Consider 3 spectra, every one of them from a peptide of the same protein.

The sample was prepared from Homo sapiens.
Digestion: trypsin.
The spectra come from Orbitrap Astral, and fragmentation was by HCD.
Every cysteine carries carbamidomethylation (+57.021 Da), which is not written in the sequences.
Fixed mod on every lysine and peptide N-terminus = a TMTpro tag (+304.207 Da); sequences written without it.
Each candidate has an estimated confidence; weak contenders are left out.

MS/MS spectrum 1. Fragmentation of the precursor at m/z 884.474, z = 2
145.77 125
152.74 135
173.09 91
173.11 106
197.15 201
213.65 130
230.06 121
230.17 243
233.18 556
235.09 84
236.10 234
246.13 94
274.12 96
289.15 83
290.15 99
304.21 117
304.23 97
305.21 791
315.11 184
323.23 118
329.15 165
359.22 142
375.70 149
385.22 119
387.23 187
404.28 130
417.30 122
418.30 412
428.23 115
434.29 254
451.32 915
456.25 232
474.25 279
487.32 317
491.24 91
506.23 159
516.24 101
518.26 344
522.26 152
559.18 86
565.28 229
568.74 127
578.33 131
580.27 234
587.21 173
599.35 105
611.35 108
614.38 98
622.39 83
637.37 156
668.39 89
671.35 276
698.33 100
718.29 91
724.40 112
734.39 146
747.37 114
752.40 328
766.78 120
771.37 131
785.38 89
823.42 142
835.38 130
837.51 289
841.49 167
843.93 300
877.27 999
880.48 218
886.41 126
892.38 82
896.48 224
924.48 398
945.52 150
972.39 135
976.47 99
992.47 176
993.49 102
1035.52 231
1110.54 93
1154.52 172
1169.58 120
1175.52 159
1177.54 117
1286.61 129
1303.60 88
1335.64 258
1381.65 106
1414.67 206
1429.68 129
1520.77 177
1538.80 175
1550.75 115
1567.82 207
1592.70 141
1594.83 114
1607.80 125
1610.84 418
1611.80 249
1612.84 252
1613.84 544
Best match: ICSSATETYK
Confidence in the match: 99%
Could also be: none
Peak identities: y1 451.32; tag ion 305.21; b1 418.30; b6 924.48; b4 752.40; y1-NH3 434.29; b7-H2O 1035.52; a3 637.37; y5 945.52; b4-H2O 734.39; b5 823.42; b2 578.33; a4 724.40; y2 614.38

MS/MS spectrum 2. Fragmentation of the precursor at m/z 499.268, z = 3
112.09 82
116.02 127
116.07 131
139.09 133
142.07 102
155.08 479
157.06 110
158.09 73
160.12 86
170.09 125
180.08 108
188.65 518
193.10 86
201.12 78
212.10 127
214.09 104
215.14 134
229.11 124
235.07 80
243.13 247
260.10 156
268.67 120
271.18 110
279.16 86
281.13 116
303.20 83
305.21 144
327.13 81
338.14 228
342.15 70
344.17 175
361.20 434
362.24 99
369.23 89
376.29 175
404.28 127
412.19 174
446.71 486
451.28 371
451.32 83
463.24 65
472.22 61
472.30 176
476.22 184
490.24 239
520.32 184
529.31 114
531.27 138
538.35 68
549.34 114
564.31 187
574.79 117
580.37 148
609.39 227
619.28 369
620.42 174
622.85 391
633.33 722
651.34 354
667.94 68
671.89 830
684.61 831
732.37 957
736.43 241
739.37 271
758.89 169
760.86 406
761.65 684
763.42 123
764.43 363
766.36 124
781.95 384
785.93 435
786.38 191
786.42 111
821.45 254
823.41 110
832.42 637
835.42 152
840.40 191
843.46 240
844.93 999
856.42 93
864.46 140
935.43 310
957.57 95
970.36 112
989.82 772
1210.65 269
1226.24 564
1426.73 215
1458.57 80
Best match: VCSLLEEWR
Confidence in the match: 99%
Could also be: none
Peak identities: y5 732.37; b3-H2O 633.33; y2 361.20; y4 619.28; b4 764.43; b3 651.34; a4 736.43; y3 490.24; b2 564.31; a1 376.29; y2-NH3 344.17; tag ion 305.21; b1 404.28; y1-NH3 158.09

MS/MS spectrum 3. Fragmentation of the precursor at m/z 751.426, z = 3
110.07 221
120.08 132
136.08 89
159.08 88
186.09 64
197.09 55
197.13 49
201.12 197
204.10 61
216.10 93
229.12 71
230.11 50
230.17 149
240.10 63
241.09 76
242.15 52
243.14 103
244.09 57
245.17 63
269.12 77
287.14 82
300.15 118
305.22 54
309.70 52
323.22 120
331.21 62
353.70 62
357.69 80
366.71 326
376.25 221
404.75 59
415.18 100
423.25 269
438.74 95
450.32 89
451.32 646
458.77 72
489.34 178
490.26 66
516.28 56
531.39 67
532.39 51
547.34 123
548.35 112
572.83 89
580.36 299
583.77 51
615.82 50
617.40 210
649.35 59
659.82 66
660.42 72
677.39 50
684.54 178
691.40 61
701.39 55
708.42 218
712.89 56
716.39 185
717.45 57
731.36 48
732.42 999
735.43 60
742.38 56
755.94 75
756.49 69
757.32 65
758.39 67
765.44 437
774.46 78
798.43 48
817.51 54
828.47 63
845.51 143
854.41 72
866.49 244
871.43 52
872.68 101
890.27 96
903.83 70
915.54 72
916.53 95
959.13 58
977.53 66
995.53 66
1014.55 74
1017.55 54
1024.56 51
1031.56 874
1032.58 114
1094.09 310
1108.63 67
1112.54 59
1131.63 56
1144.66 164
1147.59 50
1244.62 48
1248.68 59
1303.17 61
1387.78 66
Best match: ALQDLADLLETGQEK
Confidence in the match: 99%
Could also be: none
Peak identities: b4 732.42; b7 1031.56; y1 451.32; y4 765.44; y2 580.36; y5 866.49; b1 376.25; y3 708.42; b3 617.40; internal DL-CO 201.12; b2 489.34; b8 1144.66; b5 845.51; internal DLA 300.15; internal LE 243.14; internal DLAD 415.18; b6 916.53; internal QD-CO 216.10; internal TG 159.08; internal TGQ 287.14; internal TGQ-H2O 269.12; b7-NH3 1014.55; internal DL 229.12; y7 1108.63; y6 995.53; y6-H2O 977.53; internal GQ 186.09; b5-NH3 828.47; y3-NH3 691.40; internal QD 244.09; a5 817.51; tag ion 305.22; internal LQ 242.15

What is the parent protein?
Nesprin-1 (SYNE1, Q8NF91).